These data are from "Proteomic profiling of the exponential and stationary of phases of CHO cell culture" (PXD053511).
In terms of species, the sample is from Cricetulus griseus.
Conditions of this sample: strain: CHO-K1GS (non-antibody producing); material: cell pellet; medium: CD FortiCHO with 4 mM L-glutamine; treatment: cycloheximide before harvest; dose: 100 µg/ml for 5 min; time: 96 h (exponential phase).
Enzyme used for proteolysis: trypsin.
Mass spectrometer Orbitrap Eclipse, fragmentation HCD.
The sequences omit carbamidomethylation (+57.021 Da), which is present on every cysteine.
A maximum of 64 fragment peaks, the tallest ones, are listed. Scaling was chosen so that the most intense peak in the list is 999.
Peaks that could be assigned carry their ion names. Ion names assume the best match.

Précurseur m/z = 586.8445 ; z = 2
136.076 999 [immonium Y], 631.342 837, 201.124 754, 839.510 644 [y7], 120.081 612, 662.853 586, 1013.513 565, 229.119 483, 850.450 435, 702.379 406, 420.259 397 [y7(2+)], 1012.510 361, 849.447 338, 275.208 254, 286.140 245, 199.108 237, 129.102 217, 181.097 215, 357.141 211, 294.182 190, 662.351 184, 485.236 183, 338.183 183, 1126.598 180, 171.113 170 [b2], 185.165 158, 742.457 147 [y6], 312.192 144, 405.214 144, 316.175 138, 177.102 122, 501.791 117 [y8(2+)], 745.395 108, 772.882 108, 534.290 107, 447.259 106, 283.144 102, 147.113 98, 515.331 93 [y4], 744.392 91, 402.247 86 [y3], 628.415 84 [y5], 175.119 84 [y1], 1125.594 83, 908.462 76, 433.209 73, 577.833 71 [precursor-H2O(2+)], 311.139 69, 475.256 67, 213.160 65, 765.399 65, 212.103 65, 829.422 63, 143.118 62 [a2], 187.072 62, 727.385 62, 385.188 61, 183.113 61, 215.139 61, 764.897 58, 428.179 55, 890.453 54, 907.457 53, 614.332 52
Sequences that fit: {"GLYPNLIQVR": 0.99}
PTMs: none | Chemical formula: C54H89N15O14 | Calculated mass: 1171.6713 Da | Matched intensity: 22% | Bond coverage: 7 of 9 | Specificity: one end was not made by the enzyme | Residues the ladder does not order: G1-L2, Q8-V9